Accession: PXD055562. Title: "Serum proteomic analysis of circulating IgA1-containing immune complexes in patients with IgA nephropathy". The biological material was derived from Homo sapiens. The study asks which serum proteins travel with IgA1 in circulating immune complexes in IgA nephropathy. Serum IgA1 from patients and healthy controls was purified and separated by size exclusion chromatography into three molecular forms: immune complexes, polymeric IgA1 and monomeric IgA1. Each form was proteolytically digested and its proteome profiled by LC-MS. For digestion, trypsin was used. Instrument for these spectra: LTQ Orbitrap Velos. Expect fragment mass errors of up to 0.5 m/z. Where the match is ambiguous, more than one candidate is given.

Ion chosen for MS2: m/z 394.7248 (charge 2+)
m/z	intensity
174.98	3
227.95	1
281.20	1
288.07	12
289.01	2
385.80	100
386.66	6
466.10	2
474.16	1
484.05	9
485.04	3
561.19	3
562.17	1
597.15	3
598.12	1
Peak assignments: 174.98: y1 +R; 561.19: y5; 597.15: b6-NH3; 385.80: p-H2O 2+; 562.17: y5 isotope; 598.12: b6-NH3 isotope
Call: RATGEVR - long shot or NLSGKNR - long shot
Observed mass: 787.435 Da